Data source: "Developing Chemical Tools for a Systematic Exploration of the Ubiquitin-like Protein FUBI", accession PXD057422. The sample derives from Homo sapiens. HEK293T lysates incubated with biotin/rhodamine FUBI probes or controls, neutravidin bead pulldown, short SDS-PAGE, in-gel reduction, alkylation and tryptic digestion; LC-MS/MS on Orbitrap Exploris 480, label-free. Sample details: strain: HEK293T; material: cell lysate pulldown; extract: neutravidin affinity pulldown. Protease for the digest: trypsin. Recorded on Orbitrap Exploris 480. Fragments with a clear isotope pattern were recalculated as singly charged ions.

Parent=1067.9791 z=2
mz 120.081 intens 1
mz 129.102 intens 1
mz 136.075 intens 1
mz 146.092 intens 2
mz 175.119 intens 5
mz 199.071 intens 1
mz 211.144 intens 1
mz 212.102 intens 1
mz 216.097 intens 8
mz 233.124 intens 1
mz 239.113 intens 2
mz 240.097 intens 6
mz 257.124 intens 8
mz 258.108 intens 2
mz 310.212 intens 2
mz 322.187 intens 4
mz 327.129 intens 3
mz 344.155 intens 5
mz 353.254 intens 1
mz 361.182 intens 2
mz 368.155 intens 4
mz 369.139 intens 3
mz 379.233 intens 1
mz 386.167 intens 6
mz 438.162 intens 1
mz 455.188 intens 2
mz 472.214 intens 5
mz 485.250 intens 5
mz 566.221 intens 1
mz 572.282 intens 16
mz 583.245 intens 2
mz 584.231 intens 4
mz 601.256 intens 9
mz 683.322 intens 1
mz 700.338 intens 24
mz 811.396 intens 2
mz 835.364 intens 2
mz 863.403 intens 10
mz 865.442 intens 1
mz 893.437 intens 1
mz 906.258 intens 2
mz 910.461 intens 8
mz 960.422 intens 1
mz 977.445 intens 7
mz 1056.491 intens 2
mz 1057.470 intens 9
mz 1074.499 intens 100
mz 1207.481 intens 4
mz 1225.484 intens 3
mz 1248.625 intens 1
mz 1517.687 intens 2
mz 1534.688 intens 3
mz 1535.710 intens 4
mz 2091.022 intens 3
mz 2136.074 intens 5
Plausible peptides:
- SQQQEPLVC(+47.98)PNYQSYFR, good, 90%
Mods: trioxidation on C9
Precursor error: +0.5 ppm
Measured neutral mass: 2133.944 Da
Residues the ladder does not order: S1-Q2, P6-L7
Explained peaks: {"imm F": 120.081, "imm Y": 136.075, "y1": 175.119, "b2-NH3": 199.071, "internal PL": 211.144, "internal PN": 212.102, "b2": 216.097, "internal QE-H2O": 240.097, "internal QQ": 257.124, "internal QE": 258.108, "internal PLV": 310.212, "y2": 322.187, "b3-NH3": 327.129, "b3": 344.155, "internal QQE-H2O": 368.155, "internal QQE": 386.167, "b4-NH3": 455.188, "b4": 472.214, "y3": 485.250, "y4": 572.282, "b5-H2O": 583.245, "b5-NH3": 584.231, "b5": 601.256, "y5": 700.338, "b7": 811.396, "y6": 863.403, "b8-NH3": 893.437, "b8": 910.461, "y7": 977.445, "y8-H2O": 1056.491, "y8-NH3": 1057.470, "y8": 1074.499, "y9-H2O": 1207.481, "y9": 1225.484, "y12": 1534.688}